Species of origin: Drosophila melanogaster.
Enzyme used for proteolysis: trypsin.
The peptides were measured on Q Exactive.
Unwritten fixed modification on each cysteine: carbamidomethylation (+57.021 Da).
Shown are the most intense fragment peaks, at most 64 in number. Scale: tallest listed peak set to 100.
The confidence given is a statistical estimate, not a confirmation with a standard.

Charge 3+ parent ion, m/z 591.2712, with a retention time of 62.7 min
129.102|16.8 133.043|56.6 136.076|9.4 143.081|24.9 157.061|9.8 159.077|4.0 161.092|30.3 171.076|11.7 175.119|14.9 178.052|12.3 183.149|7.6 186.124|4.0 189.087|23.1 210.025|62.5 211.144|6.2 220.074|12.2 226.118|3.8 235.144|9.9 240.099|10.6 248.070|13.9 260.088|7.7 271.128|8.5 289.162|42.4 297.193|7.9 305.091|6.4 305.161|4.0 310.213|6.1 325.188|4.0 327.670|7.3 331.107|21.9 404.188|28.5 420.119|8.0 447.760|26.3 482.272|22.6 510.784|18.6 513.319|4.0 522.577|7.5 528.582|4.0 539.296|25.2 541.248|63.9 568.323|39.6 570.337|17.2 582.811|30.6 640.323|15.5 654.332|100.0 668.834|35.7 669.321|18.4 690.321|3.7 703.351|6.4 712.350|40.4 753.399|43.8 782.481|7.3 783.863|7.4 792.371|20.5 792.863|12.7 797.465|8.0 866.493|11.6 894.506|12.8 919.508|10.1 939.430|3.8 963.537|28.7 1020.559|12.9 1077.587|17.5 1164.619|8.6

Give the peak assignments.
175.119 -> y1, 289.162 -> y3, 404.188 -> y4, 541.248 -> y5, 271.128 -> y5²⁺, 654.332 -> y6, 327.670 -> y6²⁺, 753.399 -> y7, 866.493 -> y8, 963.537 -> y9, 482.272 -> y9²⁺, 1020.559 -> y10, 510.784 -> y10²⁺, 1077.587 -> y11, 539.296 -> y11²⁺, 1164.619 -> y12, 582.811 -> y12²⁺, 640.323 -> y13²⁺, 668.834 -> y14²⁺, 712.350 -> y15²⁺, 792.371 -> y16²⁺, 528.582 -> y16³⁺, 189.087 -> b2, 703.351 -> y15-H2O²⁺, 171.076 -> b2-H2O, 331.107 -> b3-H2O, 161.092 -> a2, 183.149 -> int PL-CO, 211.144 -> int PL, 220.074 -> int CS-CO, 248.070 -> int CS, 260.088 -> int SGD, 305.091 -> int CSG, 310.213 -> int PLV, 325.188 -> int GGPL, 420.119 -> int CSGD, 133.043 -> imm C(cam)

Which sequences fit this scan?
STCSGDSGGPLVLHDGGR
Confidence: 0.99
Alternative assignments: none